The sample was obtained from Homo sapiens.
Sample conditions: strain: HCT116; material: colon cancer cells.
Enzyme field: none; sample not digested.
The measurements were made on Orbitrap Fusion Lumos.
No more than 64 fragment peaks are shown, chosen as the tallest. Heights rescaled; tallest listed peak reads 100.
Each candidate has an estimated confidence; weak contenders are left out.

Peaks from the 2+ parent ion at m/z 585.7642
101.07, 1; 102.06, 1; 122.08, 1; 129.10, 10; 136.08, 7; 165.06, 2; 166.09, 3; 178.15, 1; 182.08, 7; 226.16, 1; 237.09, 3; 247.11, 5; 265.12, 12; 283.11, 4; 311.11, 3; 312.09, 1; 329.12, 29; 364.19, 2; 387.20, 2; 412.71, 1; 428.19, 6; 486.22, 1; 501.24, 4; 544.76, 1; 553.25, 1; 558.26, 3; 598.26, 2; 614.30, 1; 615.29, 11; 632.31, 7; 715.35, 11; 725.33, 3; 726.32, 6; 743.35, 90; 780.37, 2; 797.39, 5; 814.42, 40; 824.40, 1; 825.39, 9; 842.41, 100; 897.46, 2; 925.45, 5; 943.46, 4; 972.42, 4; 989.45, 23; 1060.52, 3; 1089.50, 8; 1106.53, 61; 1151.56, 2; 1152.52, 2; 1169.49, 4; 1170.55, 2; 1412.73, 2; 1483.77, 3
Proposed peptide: RTENGGQVM[Oxidation]Y (near certain)
Formula: C47H75N15O18S; Monoisotopic mass: 1169.5135 Da; Precursor error: +0.3 ppm; Matched intensity: 74%; Bonds covered: 7 of 9; From protein: Upstream stimulatory factor 1 (USF1, P22415); Protein positions: 52-61; Taxon: Homo sapiens; Order not fixed by the main ion series: R1-E3
Peak assignments: 182.08: y1 | 329.12: y2 | 428.19: y3 | 387.20: b3 | 501.24: b4 | 558.26: b5 | 615.29: b6 | 743.35: b7 | 842.41: b8 | 989.45: b9 | 265.12: y2-64 | 311.11: y2-18 | 364.19: y3-64 | 598.26: b6-17 | 725.33: b7-18 | 726.32: b7-17 | 824.40: b8-18 | 825.39: b8-17 | 412.71: b8-18^2+ | 925.45: b9-64 | 972.42: b9-17 | 486.22: b9-18^2+ | 715.35: a7 | 814.42: a8 | 247.11: int. VM[Oxidation] | 101.07: immonium Q | 102.06: immonium E | 136.08: immonium Y